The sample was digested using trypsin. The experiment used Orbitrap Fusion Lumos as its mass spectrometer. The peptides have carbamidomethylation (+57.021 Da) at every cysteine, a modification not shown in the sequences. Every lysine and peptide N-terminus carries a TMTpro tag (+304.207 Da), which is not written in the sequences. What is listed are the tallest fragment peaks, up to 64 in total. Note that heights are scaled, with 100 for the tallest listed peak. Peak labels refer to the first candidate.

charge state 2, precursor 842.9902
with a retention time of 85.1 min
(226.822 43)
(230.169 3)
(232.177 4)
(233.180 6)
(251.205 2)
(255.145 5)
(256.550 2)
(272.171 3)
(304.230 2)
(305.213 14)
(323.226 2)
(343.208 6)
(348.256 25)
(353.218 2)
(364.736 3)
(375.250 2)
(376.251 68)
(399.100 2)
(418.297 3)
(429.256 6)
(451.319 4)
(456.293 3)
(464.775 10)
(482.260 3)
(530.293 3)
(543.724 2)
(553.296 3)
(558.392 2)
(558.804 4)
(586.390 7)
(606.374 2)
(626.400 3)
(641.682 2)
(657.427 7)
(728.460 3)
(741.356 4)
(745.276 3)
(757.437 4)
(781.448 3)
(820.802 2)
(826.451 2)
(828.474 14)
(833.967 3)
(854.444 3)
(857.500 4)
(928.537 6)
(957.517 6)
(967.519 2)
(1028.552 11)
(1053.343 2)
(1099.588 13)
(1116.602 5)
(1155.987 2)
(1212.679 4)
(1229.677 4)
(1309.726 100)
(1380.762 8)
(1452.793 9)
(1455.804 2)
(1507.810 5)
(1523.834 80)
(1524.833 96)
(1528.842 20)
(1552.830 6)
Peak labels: 272.171 -> y2 | 343.208 -> y3 | 456.293 -> y4 | 626.400 -> y6 | 757.437 -> y7 | 828.474 -> y8 | 957.517 -> y9 | 1028.552 -> y10 | 1099.588 -> y11 | 1212.679 -> y12 | 1309.726 -> y13 | 376.251 -> b1 | 586.390 -> b3 | 657.427 -> b4 | 728.460 -> b5 | 857.500 -> b6 | 928.537 -> b7 | 1116.602 -> b9 | 1229.677 -> b10 | 255.145 -> y2-NH3 | 348.256 -> a1 | 558.392 -> a3 | 353.218 -> int(PLAA) | 482.260 -> int(PLAAE) | 553.296 -> int(PLAAEA) | 305.213 -> cleaved tag
Possible identities:
  APLAAEAMGIIAPR 0.99
PTMs: only the fixed ones; Elemental formula: C69[13C]7H130N18[15N]2O20S; Precursor error: -0.5 ppm; Bond coverage: 12 of 13; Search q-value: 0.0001; Neutral mass: 1683.966 Da